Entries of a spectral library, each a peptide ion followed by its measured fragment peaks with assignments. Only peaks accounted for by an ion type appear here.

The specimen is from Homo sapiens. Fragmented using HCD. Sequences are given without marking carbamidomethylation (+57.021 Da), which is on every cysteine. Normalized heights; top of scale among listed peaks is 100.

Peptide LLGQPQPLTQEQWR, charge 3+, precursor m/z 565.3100
175.119|45.34 [y1]
183.150|25.76 [PL-28 internal]
186.088|12.87 [GQ internal]
198.124|10.16 [QP-28 internal]
199.181|59.33 [a2]
211.144|12.61 [PL internal]
226.119|66.21 [QP internal]
227.176|43.12 [b2]
284.198|9.78 [b3]
299.171|12.88 [LGQ internal]
361.198|9.10 [y2]
412.257|38.94 [b4]
489.262|22.46 [y3]
520.271|20.08 [y8-18^2]
529.276|15.76 [y8^2]
618.300|37.82 [y4]
620.335|9.52 [b6-17]
637.368|46.29 [b6]
746.359|42.87 [y5]
847.405|100.00 [y6]
960.492|11.05 [y7]
1039.538|21.55 [y8-18]
1057.546|58.40 [y8]
Reliability: almost certain

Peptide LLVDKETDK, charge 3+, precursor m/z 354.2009
129.103|79.90 [y1-18]
130.087|41.12 [y1-17]
147.113|44.11 [y1]
185.165|67.16 [LV-28 internal]
187.108|12.34 [VD-28 internal]
199.181|100.00 [a2]
213.160|11.87 [LV internal]
215.103|15.55 [VD internal]
227.176|17.92 [b2]
240.135|6.82 [KE-18 internal]
244.130|15.62 [y2-18]
258.145|3.05 [KE internal]
262.140|9.75 [y2]
345.176|5.71 [y3-18]
363.188|30.84 [y3]
373.172|9.14 [DKE internal]
417.716|2.56 [y7^2]
472.241|2.49 [VDKE internal]
474.219|32.06 [y4-18]
492.232|29.47 [y4]
602.322|8.25 [y5-18]
620.327|36.47 [y5]
717.344|15.52 [y6-18]
735.354|68.53 [y6]
834.425|10.25 [y7]
Reliability: almost certain

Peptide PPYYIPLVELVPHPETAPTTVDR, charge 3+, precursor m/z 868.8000
110.072|17.78 [imm. H]
136.076|34.91 [imm. Y]
175.119|29.03 [y1]
183.149|16.62 [IP-28 internal]
201.125|10.13 [TV internal]
207.124|22.68 [PH-28 internal]
211.144|15.99 [IP internal]
229.119|9.24 [VE internal]
233.129|10.96 [PY-28 internal]
235.119|71.74 [PH internal]
261.123|15.11 [PY internal]
358.175|17.75 [b3]
424.187|25.17 [PYY internal]
439.257|13.44 [PLVE internal]
493.247|16.85 [a4]
521.239|36.27 [b4]
543.776|27.17 [y10^2]
552.341|20.49 [PLVEL internal]
606.329|22.83 [a5]
634.320|56.72 [b5]
651.409|15.42 [PLVELV internal]
660.830|61.56 [y12^2]
688.361|16.18 [y6]
710.364|12.14 [y13^2]
759.917|11.53 [b13^2]
844.449|13.11 [b7]
860.454|17.74 [y8]
943.532|16.01 [b8]
986.034|59.83 [y18^2]
1072.572|28.46 [b9]
1086.541|100.00 [y10]
1185.652|14.04 [b10]
1223.606|11.09 [y11]
1284.715|23.02 [b11]
1320.654|52.92 [y12]
Reliability: almost certain